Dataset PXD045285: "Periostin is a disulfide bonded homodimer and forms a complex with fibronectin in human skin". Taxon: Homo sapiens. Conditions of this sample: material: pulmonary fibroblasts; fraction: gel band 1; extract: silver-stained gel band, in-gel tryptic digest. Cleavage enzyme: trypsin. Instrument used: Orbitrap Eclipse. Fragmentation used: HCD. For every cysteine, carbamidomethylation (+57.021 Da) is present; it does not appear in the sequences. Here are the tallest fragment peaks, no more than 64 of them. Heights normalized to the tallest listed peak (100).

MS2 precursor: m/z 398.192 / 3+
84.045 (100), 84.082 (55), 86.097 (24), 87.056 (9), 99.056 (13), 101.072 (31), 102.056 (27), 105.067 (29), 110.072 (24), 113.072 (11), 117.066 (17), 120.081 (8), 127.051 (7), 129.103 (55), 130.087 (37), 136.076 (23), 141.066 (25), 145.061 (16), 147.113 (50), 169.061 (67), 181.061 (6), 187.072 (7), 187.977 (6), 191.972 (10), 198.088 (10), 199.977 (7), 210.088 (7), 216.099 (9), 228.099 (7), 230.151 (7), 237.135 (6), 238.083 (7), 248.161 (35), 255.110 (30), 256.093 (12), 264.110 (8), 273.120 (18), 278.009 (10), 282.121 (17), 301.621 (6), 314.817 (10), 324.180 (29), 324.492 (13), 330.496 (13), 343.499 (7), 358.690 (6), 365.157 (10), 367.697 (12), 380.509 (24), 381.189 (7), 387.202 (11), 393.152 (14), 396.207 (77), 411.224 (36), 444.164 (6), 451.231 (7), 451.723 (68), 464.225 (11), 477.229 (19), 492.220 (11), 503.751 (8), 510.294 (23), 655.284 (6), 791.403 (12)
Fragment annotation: 147.113 y1 +K, 248.161 y2 +T, 411.224 y3 +Y, 510.294 y4 +V, 324.180 y5++ +H, 367.697 y6++ +S, 791.403 y7 +G, 396.207 y7++, 503.751 y9++ +SQ, 187.072 b2 +EG, 129.103 y1-H2O, 130.087 y1-NH3, 230.151 y2-H2O, 358.690 y6-H2O++, 387.202 y7-H2O++, 451.231 y8-H2O++, 451.723 y8-NH3++, 169.061 b2-H2O, 256.093 b3-H2O, 102.056 a1, 117.066 GS-CO internal, 127.051 GS-H2O internal, 145.061 GS internal, 198.088 SQ-H2O internal, 216.099 SQ internal, 237.135 HV internal, 255.110 GSQ-H2O internal, 264.110 GSH-H2O internal, 273.120 GSQ internal, 282.121 GSH internal, 381.189 GSHV internal, 84.045 imm E-H2O, 84.082 imm K-NH3, 101.072 imm Q, 110.072 imm H, 136.076 imm Y
Candidate peptides: {"EGSQGSHVYTK": 0.99}
Modifications: none
Molecular formula: C50H77N15O19
Calculated monoisotopic mass: 1191.5520 Da
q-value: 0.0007
Protein match: Alpha-2-macroglobulin (A2M, Q7SIH1)
Location: 1174-1184
Protein's organism: Bos taurus
Order not fixed by the main ion series: E1-G2, S3-Q4